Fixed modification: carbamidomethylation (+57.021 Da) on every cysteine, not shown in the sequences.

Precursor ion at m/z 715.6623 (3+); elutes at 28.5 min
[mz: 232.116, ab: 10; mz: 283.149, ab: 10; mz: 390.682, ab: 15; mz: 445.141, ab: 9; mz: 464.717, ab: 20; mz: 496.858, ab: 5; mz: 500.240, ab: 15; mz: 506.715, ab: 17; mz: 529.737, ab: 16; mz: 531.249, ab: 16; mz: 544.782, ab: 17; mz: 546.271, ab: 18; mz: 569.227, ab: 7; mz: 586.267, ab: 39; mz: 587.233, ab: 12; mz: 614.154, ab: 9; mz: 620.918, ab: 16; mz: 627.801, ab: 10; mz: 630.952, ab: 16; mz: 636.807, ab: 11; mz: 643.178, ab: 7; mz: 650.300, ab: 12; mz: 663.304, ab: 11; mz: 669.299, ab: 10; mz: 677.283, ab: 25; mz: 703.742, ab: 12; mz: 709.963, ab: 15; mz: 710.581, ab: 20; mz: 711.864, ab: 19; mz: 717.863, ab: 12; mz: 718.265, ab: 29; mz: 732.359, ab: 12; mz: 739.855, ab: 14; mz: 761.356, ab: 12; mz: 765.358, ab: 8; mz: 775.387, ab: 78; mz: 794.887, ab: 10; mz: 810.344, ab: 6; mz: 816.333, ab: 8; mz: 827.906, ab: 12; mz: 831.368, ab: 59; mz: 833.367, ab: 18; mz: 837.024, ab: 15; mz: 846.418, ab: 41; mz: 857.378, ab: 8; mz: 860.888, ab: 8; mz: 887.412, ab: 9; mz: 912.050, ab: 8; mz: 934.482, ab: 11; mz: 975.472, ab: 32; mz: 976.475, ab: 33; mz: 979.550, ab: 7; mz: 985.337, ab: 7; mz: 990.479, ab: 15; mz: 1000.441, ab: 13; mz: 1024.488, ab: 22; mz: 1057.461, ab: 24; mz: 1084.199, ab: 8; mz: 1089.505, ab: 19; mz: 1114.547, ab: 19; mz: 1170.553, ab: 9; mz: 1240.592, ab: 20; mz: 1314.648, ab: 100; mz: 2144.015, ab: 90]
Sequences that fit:
  FYKDNYPELEADAEAEIK, 90%
PTMs: none; Chemical formula: C97H141N21O34; Mass error: -13.9 ppm; Explained intensity: 37%; Backbone bonds with an ion: 6 of 17; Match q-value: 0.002; Order taken from the database: F1-Y6, D12-K18
Explained peaks:
m/z 775.387: y(7)
m/z 846.418: y(8)
m/z 975.472: y(9)
m/z 544.782: y(10)(2+)
m/z 1314.648: y(12)
m/z 831.368: b(6)
m/z 464.717: b(7)(2+)
m/z 1057.461: b(8)
m/z 1170.553: b(9)
m/z 650.300: b(10)(2+)
m/z 990.479: y(17)-H2O(2+)
m/z 283.149: a(2)
m/z 976.475: y(9)+i

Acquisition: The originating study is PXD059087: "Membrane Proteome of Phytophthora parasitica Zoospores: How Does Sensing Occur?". The specimen is from Phytophthora nicotianae. Sample details: material: zoospore cell body membrane fraction; time: zoospore stage; medium: V8 liquid medium, then 2% water agar for 7 days, zoospores released in water; extract: membrane-enriched (Mem-PER), SDS-PAGE gel band in-gel tryptic digest. Enzymatic digestion was performed using trypsin. Tandem mass spectra were obtained on timsTOF Pro.